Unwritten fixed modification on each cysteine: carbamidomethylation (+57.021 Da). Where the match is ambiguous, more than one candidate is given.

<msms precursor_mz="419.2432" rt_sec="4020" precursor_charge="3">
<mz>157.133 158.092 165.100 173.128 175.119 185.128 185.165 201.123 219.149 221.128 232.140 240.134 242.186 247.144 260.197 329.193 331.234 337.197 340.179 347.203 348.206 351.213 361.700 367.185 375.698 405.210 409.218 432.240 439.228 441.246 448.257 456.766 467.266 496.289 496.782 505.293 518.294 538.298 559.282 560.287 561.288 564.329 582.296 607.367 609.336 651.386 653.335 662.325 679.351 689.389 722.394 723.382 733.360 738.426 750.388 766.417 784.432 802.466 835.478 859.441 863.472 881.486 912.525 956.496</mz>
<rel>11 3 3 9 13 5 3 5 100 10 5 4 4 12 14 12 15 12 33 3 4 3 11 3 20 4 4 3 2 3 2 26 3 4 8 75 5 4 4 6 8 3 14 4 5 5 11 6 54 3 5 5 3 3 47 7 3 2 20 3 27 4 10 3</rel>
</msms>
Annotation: a2 (219.149), y2-18 (242.186), b2 (247.144), y2 (260.197), y3 (331.234), y9(3+) (337.197), internal PPR (351.213), b4 (441.246), y8-17(2+) (448.257), y8(2+) (456.766), y9-18(2+) (496.289), y9-17(2+) (496.782), y9(2+) (505.293), internal PPRVN (564.329), internal PRVND (582.296), internal PRVNDA (653.335), internal PPRVND (679.351), y8 (912.525)
Best candidate: FVPPRVNDALK
Certainty: firm, 99%
Modifications: none | Molecular formula: C58H94N16O15 | Share of listed intensity explained: 51% | Backbone bonds with an ion: 5 of 10 | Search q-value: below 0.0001 | Source protein: Phosphopantetheine adenylyltransferase (coaD, Q5LRC9) | Protein's organism: Ruegeria pomeroyi

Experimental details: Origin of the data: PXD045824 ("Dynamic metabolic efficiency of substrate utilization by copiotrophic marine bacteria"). Organisms in this study: Alteromonas macleodii and Ruegeria pomeroyi DSS-3. Experimental condition: strain: DSS-3; material: cells; medium: acetate. The digest was prepared with trypsin. The data come from Orbitrap Fusion.